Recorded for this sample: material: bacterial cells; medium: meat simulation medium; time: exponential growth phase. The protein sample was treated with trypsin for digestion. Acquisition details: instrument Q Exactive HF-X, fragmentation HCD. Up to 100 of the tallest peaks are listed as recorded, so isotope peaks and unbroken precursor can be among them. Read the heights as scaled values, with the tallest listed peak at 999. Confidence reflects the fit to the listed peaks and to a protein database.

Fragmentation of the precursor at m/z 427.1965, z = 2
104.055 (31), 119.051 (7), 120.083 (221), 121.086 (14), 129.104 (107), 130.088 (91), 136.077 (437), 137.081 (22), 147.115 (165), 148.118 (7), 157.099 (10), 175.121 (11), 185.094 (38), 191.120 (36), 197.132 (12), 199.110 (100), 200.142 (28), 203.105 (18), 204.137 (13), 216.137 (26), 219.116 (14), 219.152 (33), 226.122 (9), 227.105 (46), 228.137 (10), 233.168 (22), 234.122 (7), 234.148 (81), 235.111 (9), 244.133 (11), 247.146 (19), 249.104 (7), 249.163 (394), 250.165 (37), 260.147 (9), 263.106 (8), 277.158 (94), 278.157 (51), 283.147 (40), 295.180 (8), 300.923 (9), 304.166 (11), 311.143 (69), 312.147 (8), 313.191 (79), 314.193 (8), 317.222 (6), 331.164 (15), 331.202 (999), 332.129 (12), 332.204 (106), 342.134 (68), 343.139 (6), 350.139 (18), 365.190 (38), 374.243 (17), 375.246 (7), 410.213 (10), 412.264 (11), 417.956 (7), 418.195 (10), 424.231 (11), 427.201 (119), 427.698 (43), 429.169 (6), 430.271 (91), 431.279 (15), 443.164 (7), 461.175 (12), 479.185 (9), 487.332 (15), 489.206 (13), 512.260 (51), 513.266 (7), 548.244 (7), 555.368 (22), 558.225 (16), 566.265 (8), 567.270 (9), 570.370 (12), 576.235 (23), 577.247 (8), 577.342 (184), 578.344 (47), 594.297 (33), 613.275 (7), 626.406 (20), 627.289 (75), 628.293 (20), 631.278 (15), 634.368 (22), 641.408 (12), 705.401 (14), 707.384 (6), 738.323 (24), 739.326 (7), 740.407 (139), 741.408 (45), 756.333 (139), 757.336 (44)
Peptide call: PEDFSMK (confidence 0.99)
Modified residues: none | Chemical formula: C37H56N8O13S | Intensity explained: 28% | Cleavages seen: 6 of 6 | Measured neutral mass: 852.378 Da | Peptide ends: one end was not made by the enzyme
Fragment assignments:
imm. M	104.055
imm. F	120.083
imm. F+i	121.086
y1-18	129.104
y1-17	130.088
y1	147.115
y1+i	148.118
a2	199.110
b2	227.105
y2-18	260.147
y2	278.157
DFS-18 internal	332.129
b3	342.134
b3+i	343.139
DFS internal	350.139
y3	365.190
p-18^2	418.195
EDFS internal	479.185
b4	489.206
y4	512.260
y4+i	513.266
a5	548.244
b5-18	558.225
b5	576.235
y5	627.289
y5+i	628.293
y6-18	738.323
y6-18+i	739.326
y6	756.333
y6+i	757.336